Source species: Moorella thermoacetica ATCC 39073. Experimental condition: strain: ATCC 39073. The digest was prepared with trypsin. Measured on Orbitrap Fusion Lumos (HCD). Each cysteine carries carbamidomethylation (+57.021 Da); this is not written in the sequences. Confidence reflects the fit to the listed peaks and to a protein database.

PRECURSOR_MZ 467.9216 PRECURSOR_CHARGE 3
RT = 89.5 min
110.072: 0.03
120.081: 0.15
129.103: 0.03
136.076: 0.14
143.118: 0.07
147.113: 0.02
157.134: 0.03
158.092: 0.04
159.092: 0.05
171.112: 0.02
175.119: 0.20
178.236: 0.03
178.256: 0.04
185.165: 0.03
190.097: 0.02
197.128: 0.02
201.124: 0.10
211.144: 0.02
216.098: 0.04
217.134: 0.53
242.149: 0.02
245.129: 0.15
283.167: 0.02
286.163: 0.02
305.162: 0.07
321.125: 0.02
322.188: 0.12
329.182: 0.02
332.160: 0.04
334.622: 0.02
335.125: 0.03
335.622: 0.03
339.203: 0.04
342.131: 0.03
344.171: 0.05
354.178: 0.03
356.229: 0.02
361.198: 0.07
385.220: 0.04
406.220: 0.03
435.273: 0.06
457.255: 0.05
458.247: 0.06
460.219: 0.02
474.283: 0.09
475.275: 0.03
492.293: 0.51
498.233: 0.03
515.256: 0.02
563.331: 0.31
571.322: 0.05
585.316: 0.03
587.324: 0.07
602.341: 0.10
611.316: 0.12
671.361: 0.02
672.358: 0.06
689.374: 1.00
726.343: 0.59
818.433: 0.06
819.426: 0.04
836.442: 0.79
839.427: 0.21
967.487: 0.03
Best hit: DIRPEDLAGIFR - 0.99
Chemical formula: C62H100N18O19; Precursor mass error: +1.3 ppm; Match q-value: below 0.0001; Precursor neutral mass: 1400.743 Da
Ions assigned:
- 120.081: imm. F
- 158.092: y1-NH3
- 175.119: y1
- 201.124: a2
- 242.149: LAG internal
- 305.162: y2-NH3
- 322.188: y2
- 342.131: PED internal
- 385.220: b3
- 435.273: y3
- 474.283: y4-H2O
- 492.293: y4
- 498.233: RPED internal
- 563.331: y5
- 587.324: y10^2
- 611.316: b5
- 726.343: b6
- 839.427: b7
- 967.487: b9